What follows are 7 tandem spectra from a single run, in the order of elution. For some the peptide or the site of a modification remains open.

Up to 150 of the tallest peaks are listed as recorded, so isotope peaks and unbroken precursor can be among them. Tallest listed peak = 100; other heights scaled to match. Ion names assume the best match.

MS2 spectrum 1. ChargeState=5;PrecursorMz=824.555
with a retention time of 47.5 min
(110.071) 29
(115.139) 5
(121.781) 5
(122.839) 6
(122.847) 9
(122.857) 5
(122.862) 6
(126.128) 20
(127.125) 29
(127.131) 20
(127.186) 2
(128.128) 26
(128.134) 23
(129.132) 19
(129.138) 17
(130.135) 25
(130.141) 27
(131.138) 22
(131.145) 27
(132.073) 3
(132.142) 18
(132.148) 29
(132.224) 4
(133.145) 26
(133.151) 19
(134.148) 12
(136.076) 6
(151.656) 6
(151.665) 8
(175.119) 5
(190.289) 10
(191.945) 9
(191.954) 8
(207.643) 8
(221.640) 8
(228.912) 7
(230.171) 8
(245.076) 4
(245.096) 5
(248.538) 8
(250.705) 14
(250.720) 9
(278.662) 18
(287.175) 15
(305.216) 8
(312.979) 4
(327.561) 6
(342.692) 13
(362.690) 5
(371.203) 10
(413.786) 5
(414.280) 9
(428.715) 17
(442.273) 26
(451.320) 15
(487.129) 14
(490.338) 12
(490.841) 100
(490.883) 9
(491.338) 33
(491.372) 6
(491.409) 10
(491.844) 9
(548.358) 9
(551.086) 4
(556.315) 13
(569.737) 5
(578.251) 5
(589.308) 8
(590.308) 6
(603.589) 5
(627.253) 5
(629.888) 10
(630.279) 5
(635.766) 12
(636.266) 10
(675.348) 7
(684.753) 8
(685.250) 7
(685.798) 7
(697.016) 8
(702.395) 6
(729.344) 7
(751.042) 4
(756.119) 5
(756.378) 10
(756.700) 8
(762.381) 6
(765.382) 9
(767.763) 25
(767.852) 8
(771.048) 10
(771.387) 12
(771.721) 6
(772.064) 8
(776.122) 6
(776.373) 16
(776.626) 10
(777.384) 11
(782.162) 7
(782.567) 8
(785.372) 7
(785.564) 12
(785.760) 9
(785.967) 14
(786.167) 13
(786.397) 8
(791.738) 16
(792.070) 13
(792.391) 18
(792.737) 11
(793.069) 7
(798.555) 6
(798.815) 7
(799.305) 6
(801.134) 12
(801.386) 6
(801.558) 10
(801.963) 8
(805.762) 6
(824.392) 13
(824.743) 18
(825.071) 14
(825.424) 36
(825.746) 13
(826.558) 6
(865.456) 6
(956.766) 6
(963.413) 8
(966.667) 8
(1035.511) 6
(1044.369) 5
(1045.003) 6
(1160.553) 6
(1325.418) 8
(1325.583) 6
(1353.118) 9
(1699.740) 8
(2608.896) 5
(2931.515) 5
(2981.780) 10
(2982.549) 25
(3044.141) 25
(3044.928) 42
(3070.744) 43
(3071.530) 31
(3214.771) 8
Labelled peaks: 451.320: y1, 490.841: y3++, 327.561: y3+++, 548.358: y4++, 629.888: y5++, 729.344: y13+++, 442.273: b1, 221.640: b1++, 556.315: b2, 278.662: b2++, 342.692: b3++, 371.203: b4++, 428.715: b5++, 684.753: b9++, 798.815: b11++, 762.381: y7-NH3++, 362.690: b4-NH3++, 578.251: b8-H3PO4++, 635.766: b9-H3PO4++, 414.280: a1, 110.071: Imm-H, 136.076: Imm-Y, 305.216: tag ion, 126.128: reporter, 127.125: reporter, 127.131: reporter, 128.128: reporter, 128.134: reporter, 129.132: reporter, 129.138: reporter, 130.135: reporter, 130.141: reporter, 131.138: reporter, 131.145: reporter, 132.142: reporter, 132.148: reporter, 133.145: reporter, 133.151: reporter, 134.148: reporter, 636.266: b9-H3PO4++ isotope, 685.250: b9++ isotope
Putative peptide: [TMTpro]-HNQGDS[Phospho]DDDVEEAHPM[Oxidation]DGNDS[Phospho]DYDPK[TMTpro]K[TMTpro]
Chance of being right: 90%
Also possible: [TMTpro]-HNQGDS[Phospho]DDDVEEAHPM[Oxidation]DGNDSDY[Phospho]DPK[TMTpro]K[TMTpro] (10%)
Intensity explained: 41% | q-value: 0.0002 | Neutral mass: 4117.739 Da

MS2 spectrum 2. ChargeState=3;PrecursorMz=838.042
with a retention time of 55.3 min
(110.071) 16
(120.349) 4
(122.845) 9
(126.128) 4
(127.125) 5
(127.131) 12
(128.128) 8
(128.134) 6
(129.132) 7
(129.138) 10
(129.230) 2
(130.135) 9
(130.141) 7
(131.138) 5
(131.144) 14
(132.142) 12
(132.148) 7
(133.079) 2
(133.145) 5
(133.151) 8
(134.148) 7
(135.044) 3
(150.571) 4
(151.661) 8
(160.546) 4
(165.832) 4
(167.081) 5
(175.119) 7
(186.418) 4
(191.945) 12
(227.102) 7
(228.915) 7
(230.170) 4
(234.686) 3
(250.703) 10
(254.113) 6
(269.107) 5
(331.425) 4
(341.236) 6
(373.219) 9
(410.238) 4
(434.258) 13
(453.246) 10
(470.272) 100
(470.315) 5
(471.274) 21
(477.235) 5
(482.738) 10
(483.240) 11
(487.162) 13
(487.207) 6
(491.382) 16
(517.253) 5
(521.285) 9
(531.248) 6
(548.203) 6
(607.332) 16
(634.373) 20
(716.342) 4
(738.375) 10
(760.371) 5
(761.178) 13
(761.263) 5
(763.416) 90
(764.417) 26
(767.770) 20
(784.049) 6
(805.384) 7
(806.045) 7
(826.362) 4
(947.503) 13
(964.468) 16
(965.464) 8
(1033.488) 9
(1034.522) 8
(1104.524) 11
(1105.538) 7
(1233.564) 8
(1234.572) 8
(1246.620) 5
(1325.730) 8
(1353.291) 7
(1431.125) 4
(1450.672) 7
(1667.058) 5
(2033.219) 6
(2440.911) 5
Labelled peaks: 175.119: y1, 373.219: y3, 470.272: y4, 607.332: y5, 738.375: y6, 964.468: y8, 482.738: y8++, 434.258: b1, 521.285: b2, 634.373: b3, 763.416: b4, 947.503: b6, 453.246: y4-NH3, 1033.488: y9-H3PO4, 517.253: y9-H3PO4++, 1104.524: y10-H3PO4, 1233.564: y11-H3PO4, 826.362: y15-H3PO4++, 1246.620: b9-CH4SO, 1450.672: b11-H3PO4, 805.384: precursor-H3PO4+++, 227.102: int EP, 269.107: int MH, 548.203: int PSSM[Oxidation]E, 110.071: Imm-H, 126.128: reporter, 127.125: reporter, 127.131: reporter, 128.128: reporter, 128.134: reporter, 129.132: reporter, 129.138: reporter, 130.135: reporter, 130.141: reporter, 131.138: reporter, 131.144: reporter, 132.142: reporter, 132.148: reporter, 133.145: reporter, 133.151: reporter, 134.148: reporter, 471.274: y4 isotope, 483.240: y8++ isotope, 764.417: b4 isotope, 965.464: y8 isotope, 1234.572: y11-H3PO4 isotope
Putative peptide: [TMTpro]-ESLEPSSM[Oxidation]EAS[Phospho]PEMHPPTR
Chance of being right: 99%
Intensity explained: 70% | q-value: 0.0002 | Neutral mass: 2511.104 Da

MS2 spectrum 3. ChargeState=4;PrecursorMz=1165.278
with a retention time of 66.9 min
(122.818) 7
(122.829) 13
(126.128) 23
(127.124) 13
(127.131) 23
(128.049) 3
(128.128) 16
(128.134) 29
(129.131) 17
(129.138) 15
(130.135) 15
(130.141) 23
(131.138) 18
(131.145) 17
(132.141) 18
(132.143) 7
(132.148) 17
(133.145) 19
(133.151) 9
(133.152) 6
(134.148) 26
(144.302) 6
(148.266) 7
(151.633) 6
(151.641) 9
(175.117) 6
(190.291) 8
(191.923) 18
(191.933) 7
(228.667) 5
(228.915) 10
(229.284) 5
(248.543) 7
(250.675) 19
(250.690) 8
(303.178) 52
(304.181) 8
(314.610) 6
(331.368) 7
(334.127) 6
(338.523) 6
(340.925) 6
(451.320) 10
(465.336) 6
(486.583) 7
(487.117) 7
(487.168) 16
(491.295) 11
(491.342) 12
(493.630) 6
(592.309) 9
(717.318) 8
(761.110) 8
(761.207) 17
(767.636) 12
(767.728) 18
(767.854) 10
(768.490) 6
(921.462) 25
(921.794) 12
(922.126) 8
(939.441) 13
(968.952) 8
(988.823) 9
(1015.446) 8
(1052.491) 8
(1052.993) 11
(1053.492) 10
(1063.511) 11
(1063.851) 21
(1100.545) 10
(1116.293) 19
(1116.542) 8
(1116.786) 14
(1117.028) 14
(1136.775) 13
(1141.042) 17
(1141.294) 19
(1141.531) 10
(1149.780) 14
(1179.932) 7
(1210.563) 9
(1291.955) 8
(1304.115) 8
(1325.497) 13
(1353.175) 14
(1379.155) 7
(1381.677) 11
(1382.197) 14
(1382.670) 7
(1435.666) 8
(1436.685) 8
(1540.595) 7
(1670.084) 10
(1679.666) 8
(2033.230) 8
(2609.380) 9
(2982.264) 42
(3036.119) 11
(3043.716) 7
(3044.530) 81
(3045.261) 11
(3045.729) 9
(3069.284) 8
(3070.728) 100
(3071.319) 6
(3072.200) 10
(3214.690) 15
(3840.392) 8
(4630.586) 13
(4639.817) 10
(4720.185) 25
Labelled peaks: 175.117: y1, 303.178: y2, 717.318: y6, 939.441: y13++, 1052.491: y15++, 1117.028: y16++, 1381.677: y18++, 921.462: y18+++, 1063.511: y22+++, 1015.446: b6, 592.309: b3-H3PO4, 126.128: reporter, 127.124: reporter, 127.131: reporter, 128.128: reporter, 128.134: reporter, 129.131: reporter, 129.138: reporter, 130.135: reporter, 130.141: reporter, 131.138: reporter, 131.145: reporter, 132.141: reporter, 132.143: reporter, 132.148: reporter, 133.145: reporter, 133.151: reporter, 133.152: reporter, 134.148: reporter, 304.181: y2 isotope, 921.794: y18+++ isotope, 922.126: y18+++ 2nd isotope, 1052.993: y15++ isotope, 1053.492: y15++ 2nd isotope, 1063.851: y22+++ isotope
Putative peptide: [TMTpro]-AM[Oxidation]S[Phospho]PLDSSNS[Phospho]PEAEPK[TMTpro]EPEPEEEDEK[TMTpro]PSDDQR
Chance of being right: 55%
Also possible: [TMTpro]-AM[Oxidation]S[Phospho]PLDS[Phospho]SNSPEAEPK[TMTpro]EPEPEEEDEK[TMTpro]PSDDQR (20%); [TMTpro]-AM[Oxidation]S[Phospho]PLDSS[Phospho]NSPEAEPK[TMTpro]EPEPEEEDEK[TMTpro]PSDDQR (15%)
Neutral mass: 4657.083 Da

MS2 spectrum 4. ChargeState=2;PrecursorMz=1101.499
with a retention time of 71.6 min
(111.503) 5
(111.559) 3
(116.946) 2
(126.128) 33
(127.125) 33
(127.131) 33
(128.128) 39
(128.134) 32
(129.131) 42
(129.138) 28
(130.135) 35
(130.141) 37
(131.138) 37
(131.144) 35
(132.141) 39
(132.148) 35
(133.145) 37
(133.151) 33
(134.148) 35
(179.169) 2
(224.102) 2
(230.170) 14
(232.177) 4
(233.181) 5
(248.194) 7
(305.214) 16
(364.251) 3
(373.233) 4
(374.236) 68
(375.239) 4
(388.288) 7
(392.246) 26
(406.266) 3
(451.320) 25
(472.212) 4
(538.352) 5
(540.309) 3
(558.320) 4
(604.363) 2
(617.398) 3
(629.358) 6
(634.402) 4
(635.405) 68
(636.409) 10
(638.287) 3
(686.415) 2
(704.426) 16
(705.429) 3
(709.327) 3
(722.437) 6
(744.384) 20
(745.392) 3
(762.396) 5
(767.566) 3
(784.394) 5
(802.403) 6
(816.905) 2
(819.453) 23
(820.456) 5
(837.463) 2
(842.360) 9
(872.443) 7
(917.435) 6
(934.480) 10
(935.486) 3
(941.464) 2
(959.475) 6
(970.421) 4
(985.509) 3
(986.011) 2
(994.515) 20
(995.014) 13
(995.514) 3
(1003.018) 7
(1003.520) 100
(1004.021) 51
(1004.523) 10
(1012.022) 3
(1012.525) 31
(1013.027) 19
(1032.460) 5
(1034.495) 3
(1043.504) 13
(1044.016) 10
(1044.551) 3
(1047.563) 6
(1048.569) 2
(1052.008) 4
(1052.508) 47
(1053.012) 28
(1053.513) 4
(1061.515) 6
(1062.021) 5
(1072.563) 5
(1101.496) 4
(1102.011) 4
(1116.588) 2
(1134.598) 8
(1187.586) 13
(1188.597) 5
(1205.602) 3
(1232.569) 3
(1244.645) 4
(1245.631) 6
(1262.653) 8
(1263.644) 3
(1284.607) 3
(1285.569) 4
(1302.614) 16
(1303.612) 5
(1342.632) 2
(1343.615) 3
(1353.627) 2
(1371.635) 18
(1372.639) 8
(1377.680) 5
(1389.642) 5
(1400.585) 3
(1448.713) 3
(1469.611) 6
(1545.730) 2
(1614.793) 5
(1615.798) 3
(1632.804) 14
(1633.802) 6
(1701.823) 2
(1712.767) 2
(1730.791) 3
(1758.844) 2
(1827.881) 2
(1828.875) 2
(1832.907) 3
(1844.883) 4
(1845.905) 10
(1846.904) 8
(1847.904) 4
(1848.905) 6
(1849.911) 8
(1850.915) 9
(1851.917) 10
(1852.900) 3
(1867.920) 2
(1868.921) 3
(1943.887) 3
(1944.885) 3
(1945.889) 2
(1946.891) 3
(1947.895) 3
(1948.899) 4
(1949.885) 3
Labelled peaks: 451.320: y1, 538.352: y2, 635.405: y3, 802.403: y4, 917.435: y5, 1032.460: y6, 1232.569: y8, 1730.791: y13, 472.212: b1, 842.360: b5, 970.421: b6, 1285.569: b9, 1400.585: b10, 617.398: y3-H2O, 704.426: y4-H3PO4, 784.394: y4-H2O, 819.453: y5-H3PO4, 934.480: y6-H3PO4, 1047.563: y7-H3PO4, 1134.598: y8-H3PO4, 1262.653: y9-H3PO4, 1342.632: y9-H2O, 1343.615: y9-NH3, 1377.680: y10-H3PO4, 1448.713: y11-H3PO4, 1632.804: y13-H3PO4, 1712.767: y13-H2O, 816.905: y13-H3PO4++, 558.320: b3-H3PO4, 638.287: b3-H2O, 629.358: b4-H3PO4, 709.327: b4-H2O, 744.384: b5-H3PO4, 872.443: b6-H3PO4, 959.475: b7-H3PO4, 1072.563: b8-H3PO4, 1187.586: b9-H3PO4, 1302.614: b10-H3PO4, 1469.611: b11-H3PO4, 1052.508: precursor-H3PO4++, 1101.496: precursor++, 305.214: tag ion, 126.128: reporter, 127.125: reporter, 127.131: reporter, 128.128: reporter, 128.134: reporter, 129.131: reporter, 129.138: reporter, 130.135: reporter, 130.141: reporter, 131.138: reporter, 131.144: reporter, 132.141: reporter, 132.148: reporter, 133.145: reporter, 133.151: reporter, 134.148: reporter, 636.409: y3 isotope, 705.429: y4-H3PO4 isotope, 745.392: b5-H3PO4 isotope, 820.456: y5-H3PO4 isotope, 935.486: y6-H3PO4 isotope, 1048.569: y7-H3PO4 isotope, 1053.012: precursor-H3PO4++ isotope, 1053.513: precursor-H3PO4++ 2nd isotope, 1188.597: b9-H3PO4 isotope, 1303.612: b10-H3PO4 isotope, 1633.802: y13-H3PO4 isotope
Putative peptide: [TMTpro]-S[Phospho]PSADQSLDDS[Phospho]PSK[TMTpro]
Chance of being right: 99%
Intensity explained: 61% | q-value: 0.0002 | Neutral mass: 2200.983 Da

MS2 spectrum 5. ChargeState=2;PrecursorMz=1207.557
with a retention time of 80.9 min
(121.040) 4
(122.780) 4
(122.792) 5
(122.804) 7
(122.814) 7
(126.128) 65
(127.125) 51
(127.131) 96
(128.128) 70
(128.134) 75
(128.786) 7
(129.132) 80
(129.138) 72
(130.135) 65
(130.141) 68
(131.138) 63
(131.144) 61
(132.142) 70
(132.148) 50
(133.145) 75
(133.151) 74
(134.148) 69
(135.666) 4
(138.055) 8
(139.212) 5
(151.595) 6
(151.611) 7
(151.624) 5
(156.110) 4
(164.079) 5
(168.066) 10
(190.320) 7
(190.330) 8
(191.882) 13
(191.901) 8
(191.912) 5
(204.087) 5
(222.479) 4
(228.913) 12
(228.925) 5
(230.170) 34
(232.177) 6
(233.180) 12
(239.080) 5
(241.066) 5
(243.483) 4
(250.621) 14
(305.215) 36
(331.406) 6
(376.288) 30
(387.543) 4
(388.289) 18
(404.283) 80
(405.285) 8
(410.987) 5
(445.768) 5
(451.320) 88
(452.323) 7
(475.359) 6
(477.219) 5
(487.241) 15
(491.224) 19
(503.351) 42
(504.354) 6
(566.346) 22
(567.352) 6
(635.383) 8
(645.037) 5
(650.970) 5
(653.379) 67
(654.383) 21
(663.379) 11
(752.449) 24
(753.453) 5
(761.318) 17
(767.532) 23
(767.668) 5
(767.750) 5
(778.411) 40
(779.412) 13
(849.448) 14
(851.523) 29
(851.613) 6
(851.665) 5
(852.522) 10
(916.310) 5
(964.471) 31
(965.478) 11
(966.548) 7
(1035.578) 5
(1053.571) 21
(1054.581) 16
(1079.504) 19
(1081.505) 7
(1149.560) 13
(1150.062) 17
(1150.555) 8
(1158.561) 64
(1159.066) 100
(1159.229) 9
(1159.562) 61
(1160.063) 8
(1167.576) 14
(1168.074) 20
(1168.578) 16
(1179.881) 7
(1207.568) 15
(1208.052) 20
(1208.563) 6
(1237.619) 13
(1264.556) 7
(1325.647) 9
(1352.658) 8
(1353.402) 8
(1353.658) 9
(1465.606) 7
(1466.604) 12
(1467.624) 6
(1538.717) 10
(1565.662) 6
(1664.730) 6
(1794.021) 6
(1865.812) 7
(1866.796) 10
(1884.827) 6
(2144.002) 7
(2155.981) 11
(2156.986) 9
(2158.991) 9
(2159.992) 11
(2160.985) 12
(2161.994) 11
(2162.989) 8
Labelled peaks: 451.320: y1, 566.346: y2, 653.379: y3, 752.449: y4, 851.523: y5, 966.548: y6, 1053.571: y7, 1565.662: y11, 404.283: b1, 503.351: b2, 663.379: b3, 778.411: b4, 849.448: b5, 964.471: b6, 1079.504: b7, 1237.619: y9-H3PO4, 1352.658: y10-H3PO4, 1538.717: y12-H3PO4, 1465.606: b11-H3PO4, 1865.812: b15-H3PO4, 376.288: a1, 475.359: a2, 635.383: a3, 1158.561: precursor-H3PO4++, 305.215: tag ion, 126.128: reporter, 127.125: reporter, 127.131: reporter, 128.128: reporter, 128.134: reporter, 129.132: reporter, 129.138: reporter, 130.135: reporter, 130.141: reporter, 131.138: reporter, 131.144: reporter, 132.142: reporter, 132.148: reporter, 133.145: reporter, 133.151: reporter, 134.148: reporter, 405.285: b1 isotope, 452.323: y1 isotope, 504.354: b2 isotope, 567.352: y2 isotope, 654.383: y3 isotope, 753.453: y4 isotope, 779.412: b4 isotope, 852.522: y5 isotope, 965.478: b6 isotope, 1054.581: y7 isotope, 1159.066: precursor-H3PO4++ isotope, 1159.562: precursor-H3PO4++ 2nd isotope, 1160.063: precursor-H3PO4++ 3rd isotope, 1353.658: y10-H3PO4 isotope, 1466.604: b11-H3PO4 isotope
Putative peptide: [TMTpro]-VVC[Carbamidomethyl]DADDS[Phospho]DSDVVSDK[TMTpro]
Chance of being right: 90%
Also possible: [TMTpro]-VVC[Carbamidomethyl]DADDSDS[Phospho]DVVSDK[TMTpro] (10%)
Intensity explained: 75% | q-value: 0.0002 | Neutral mass: 2413.099 Da

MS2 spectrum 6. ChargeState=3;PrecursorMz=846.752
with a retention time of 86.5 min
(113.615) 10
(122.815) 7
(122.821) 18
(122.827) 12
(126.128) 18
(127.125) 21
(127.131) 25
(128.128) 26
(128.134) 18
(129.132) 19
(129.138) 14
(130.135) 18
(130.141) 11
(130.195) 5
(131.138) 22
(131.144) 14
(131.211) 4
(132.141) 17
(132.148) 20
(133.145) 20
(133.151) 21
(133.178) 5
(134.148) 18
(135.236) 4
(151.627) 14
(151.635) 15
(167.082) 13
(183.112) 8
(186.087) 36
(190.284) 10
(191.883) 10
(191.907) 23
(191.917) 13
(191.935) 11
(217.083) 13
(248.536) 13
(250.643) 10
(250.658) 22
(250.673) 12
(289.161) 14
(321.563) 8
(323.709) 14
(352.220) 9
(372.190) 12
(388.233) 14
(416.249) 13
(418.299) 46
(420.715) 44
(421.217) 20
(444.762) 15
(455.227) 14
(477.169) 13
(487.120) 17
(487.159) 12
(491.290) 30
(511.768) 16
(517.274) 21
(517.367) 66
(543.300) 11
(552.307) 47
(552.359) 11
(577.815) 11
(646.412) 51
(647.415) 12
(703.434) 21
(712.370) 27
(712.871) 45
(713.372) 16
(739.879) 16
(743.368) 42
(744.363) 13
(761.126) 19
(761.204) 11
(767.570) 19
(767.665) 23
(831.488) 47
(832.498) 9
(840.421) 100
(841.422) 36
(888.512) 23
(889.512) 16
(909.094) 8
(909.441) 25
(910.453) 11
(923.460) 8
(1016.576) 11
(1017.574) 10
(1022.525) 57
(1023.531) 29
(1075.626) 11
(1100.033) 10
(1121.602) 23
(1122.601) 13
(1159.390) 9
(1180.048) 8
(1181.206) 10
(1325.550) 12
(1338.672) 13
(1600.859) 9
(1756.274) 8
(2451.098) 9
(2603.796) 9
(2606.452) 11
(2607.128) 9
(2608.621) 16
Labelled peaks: 289.161: y2, 388.233: y3, 517.274: y4, 743.368: y6, 372.190: y6++, 840.421: y7, 420.715: y7++, 418.299: b1, 517.367: b2, 646.412: b3, 703.434: b4, 831.488: b5, 888.512: b6, 1016.576: b7, 909.441: y8-H3PO4, 455.227: y8-H3PO4++, 1022.525: y9-H3PO4, 511.768: y9-H3PO4++, 1121.602: y10-H3PO4, 1600.859: b13-H3PO4, 186.087: int GQ, 217.083: int SE, 126.128: reporter, 127.125: reporter, 127.131: reporter, 128.128: reporter, 128.134: reporter, 129.132: reporter, 129.138: reporter, 130.135: reporter, 130.141: reporter, 131.138: reporter, 131.144: reporter, 132.141: reporter, 132.148: reporter, 133.145: reporter, 133.151: reporter, 134.148: reporter, 421.217: y7++ isotope, 647.415: b3 isotope, 832.498: b5 isotope, 841.422: y7 isotope, 889.512: b6 isotope, 1017.574: b7 isotope, 1023.531: y9-H3PO4 isotope, 1122.601: y10-H3PO4 isotope
Putative peptide: [TMTpro]-IVEGQGQSSEVIS[Phospho]PPEEVNR
Chance of being right: 99%
Intensity explained: 59% | Neutral mass: 2537.234 Da

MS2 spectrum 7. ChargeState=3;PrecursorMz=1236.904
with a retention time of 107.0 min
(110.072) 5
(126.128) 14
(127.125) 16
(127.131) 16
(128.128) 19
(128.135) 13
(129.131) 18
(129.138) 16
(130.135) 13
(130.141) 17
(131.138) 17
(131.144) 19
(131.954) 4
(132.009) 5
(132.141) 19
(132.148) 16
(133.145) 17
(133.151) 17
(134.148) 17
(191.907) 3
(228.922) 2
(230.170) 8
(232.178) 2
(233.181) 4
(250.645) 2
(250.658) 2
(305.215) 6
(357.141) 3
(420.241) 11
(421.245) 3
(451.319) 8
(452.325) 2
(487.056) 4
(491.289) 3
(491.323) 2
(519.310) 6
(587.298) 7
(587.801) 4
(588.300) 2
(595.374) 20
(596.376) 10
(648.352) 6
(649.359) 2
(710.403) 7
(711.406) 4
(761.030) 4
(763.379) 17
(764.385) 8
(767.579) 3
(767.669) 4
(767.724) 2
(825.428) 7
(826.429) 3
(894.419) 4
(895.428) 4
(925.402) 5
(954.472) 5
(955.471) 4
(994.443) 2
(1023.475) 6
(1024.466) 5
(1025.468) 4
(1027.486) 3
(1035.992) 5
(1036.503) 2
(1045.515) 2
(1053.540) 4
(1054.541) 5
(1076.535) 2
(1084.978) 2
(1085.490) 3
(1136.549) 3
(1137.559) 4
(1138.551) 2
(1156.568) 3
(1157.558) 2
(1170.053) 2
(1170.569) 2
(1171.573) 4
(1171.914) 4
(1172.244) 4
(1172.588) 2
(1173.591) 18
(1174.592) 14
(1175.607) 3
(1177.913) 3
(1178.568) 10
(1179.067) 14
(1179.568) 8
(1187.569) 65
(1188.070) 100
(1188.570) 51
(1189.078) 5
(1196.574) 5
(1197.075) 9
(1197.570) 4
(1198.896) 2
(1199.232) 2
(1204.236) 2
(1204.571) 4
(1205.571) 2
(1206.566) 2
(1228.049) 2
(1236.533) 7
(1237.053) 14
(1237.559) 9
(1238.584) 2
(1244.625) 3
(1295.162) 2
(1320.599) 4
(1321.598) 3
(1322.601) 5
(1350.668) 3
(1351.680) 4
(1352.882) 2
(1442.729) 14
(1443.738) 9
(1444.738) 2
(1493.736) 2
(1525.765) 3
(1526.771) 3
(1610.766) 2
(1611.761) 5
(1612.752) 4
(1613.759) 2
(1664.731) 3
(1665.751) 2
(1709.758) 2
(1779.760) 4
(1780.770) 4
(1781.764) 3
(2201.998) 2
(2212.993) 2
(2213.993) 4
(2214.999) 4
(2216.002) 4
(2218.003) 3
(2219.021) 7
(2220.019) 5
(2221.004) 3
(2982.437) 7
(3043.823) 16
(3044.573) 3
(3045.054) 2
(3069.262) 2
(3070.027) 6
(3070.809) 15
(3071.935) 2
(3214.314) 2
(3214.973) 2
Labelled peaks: 1076.535: y9, 1173.591: y10, 587.298: y10++, 1244.625: y11, 1442.729: y13, 1238.584: y23++, 357.141: b4, 1156.568: y10-NH3, 1525.765: y14-H3PO4, 763.379: y14-H3PO4++, 925.402: b9-H3PO4, 1493.736: b15-H3PO4, 1084.978: b21-H3PO4++, 1204.236: precursor-H3PO4+++, 110.072: Imm-H, 126.128: reporter, 127.125: reporter, 127.131: reporter, 128.128: reporter, 128.135: reporter, 129.131: reporter, 129.138: reporter, 130.135: reporter, 130.141: reporter, 131.138: reporter, 131.144: reporter, 132.141: reporter, 132.148: reporter, 133.145: reporter, 133.151: reporter, 134.148: reporter, 587.801: y10++ isotope, 588.300: y10++ 2nd isotope, 1085.490: b21-H3PO4++ isotope, 1174.592: y10 isotope, 1204.571: precursor-H3PO4+++ isotope, 1443.738: y13 isotope, 1444.738: y13 2nd isotope, 1526.771: y14-H3PO4 isotope
Putative peptide: [Acetyl]-AADGVDERS[Phospho]PLLSASHSGNVT[Phospho]PTAPPYLQESSPR
Chance of being right: 85%
Intensity explained: 36% | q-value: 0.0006 | Neutral mass: 3707.690 Da

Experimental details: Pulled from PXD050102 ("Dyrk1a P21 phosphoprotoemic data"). The origin of the sample is Mus musculus. Whole brains snap-frozen, trypsin-digested, fractionated by solid-phase extraction; phosphopeptides enriched by site-specific antibody immunoaffinity (protein A beads); LC-MS/MS on Orbitrap Fusion. Sample details: material: whole brain; time: postnatal day 21; extract: phosphopeptide immunoaffinity enrichment. Protease used: trypsin. Instrument: Orbitrap Fusion; fragmentation: HCD.